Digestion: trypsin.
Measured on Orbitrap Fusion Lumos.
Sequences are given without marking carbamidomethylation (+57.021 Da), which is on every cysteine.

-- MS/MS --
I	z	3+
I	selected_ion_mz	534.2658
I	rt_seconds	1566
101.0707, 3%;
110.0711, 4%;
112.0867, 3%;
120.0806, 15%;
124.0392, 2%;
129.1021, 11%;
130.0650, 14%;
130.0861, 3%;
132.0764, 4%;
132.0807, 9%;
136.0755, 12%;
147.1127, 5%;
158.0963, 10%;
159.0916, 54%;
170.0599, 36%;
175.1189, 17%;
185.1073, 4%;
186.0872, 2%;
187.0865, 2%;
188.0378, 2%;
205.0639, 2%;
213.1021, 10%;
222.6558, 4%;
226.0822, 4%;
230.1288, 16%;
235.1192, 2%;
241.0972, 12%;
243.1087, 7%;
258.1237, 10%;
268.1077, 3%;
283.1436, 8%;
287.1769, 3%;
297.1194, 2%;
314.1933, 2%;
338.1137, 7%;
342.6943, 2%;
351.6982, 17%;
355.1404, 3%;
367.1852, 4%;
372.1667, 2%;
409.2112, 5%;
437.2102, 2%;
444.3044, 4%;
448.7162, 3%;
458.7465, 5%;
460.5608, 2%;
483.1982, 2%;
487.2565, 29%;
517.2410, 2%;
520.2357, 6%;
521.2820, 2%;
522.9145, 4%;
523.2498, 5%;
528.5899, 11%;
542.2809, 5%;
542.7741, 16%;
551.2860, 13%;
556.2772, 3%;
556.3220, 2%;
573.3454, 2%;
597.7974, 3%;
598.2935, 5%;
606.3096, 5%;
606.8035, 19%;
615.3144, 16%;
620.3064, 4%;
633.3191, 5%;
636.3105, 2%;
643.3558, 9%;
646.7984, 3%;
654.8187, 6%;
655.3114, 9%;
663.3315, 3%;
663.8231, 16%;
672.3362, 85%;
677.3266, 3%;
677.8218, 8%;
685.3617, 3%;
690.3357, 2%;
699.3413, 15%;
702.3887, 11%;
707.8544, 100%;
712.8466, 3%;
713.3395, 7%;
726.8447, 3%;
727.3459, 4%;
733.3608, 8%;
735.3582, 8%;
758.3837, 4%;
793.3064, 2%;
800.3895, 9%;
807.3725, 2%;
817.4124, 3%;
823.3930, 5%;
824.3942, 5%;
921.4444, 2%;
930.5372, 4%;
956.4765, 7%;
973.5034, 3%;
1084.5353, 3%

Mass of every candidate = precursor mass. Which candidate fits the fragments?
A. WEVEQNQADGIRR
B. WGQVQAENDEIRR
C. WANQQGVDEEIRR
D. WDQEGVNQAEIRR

Candidate C.

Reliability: high
Ions assigned: 175.1189 (y1); 444.3044 (y3); 222.6558 (y3²⁺); 573.3454 (y4); 287.1769 (y4²⁺); 702.3887 (y5); 351.6982 (y5²⁺); 817.4124 (y6); 409.2112 (y6²⁺); 458.7465 (y7²⁺); 973.5034 (y8); 487.2565 (y8²⁺); 551.2860 (y9²⁺); 615.3144 (y10²⁺); 672.3362 (y11²⁺); 707.8544 (y12²⁺); 258.1237 (b2); 372.1667 (b3); 314.1933 (y2-NH3); 556.3220 (y4-NH3); 685.3617 (y5-NH3); 342.6943 (y5-H2O²⁺); 800.3895 (y6-NH3); 956.4765 (y8-NH3); 1084.5353 (y9-NH3); 542.2809 (y9-H2O²⁺); 542.7741 (y9-NH3²⁺); 606.3096 (y10-H2O²⁺); 606.8035 (y10-NH3²⁺); 663.3315 (y11-H2O²⁺); 663.8231 (y11-NH3²⁺); 699.3413 (y12-NH3²⁺); 355.1404 (b3-NH3); 483.1982 (b4-NH3); 230.1288 (a2); 528.5899 (p-NH3³⁺); 186.0872 (internal-AN); 243.1087 (internal-NQ); 101.0707 (imm. Q); 112.0867 (imm. R-NH3); 159.0916 (imm. W)